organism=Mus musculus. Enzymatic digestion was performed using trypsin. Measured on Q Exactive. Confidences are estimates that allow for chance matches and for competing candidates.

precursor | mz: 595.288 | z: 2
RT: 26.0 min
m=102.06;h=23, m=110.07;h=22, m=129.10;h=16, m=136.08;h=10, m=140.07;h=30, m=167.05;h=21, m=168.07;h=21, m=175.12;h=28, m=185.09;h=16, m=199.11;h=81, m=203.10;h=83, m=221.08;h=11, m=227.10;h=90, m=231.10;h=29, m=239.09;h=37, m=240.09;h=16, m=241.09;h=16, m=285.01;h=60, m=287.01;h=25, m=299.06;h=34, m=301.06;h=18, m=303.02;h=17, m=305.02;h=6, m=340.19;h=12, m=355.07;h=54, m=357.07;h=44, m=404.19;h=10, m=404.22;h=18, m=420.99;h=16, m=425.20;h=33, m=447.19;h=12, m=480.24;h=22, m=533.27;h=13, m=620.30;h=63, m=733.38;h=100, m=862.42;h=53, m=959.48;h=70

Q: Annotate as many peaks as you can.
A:
- 175.12: y1+
- 404.22: y3+
- 533.27: y4+
- 620.30: y5+
- 733.38: y6+
- 862.42: y7+
- 959.48: y8+
- 480.24: y8++
- 231.10: b2+
- 203.10: a2+
- 340.19: internal PEL
- 102.06: immonium E

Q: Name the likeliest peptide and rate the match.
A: TEPELSETQR
Chance of being right: 99%
Close rivals: none found